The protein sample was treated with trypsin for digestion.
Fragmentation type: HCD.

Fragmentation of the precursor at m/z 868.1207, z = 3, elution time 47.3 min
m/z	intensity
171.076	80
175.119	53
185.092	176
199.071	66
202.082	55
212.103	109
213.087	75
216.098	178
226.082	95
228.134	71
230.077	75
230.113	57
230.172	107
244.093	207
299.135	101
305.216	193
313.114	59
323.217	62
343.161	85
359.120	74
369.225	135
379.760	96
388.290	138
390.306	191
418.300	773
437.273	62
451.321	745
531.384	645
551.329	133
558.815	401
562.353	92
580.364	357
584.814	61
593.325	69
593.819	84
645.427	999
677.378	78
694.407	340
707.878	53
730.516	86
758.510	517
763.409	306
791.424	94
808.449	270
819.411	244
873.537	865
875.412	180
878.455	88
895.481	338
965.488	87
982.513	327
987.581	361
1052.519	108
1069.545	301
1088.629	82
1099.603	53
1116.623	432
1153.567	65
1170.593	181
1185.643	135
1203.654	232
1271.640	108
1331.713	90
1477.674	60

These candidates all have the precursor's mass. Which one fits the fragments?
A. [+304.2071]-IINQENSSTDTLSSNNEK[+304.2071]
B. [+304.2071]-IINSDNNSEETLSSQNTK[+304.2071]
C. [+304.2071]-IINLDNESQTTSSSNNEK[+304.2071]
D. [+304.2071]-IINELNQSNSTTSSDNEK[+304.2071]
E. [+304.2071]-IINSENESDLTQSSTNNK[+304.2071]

[+304.2071]-IINLDNESQTTSSSNNEK[+304.2071], option C. Ion matches (b and y): 9 for A, 4 for B, 18 for C, 6 for D and 4 for E.

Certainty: 99%
Assignments: b_3 at 645.427; b_5 at 873.537; b_1 at 418.300; y_1 at 451.321; b_2 at 531.384; b_4 at 758.510; b_7 at 1116.623; b_6 at 987.581; y_2 at 580.364; y_3 at 694.407; y_5 at 895.481; y_6 at 982.513; y_7 at 1069.545; y_4 at 808.449; b_8 at 1203.654; internal NE at 244.093; cleaved tag at 305.216; a_1 at 390.306; y_8 at 1170.593; internal SQ at 216.098; b_8-H2O at 1185.643; internal QT-H2O at 212.103; y_9 at 1271.640; y_7-NH3 at 1052.519; internal NE-H2O at 226.082; y_4-NH3 at 791.424; y_2-H2O at 562.353; b_9 at 1331.713; y_5-NH3 at 878.455; y_6-NH3 at 965.488; a_4 at 730.516; internal NLD at 343.161; a_7 at 1088.629; y_3-NH3 at 677.378; internal DN at 230.077; internal DNE at 359.120; internal IN at 228.134; y_8-NH3 at 1153.567; internal QT at 230.113; internal SN at 202.082; b_7-NH3 at 1099.603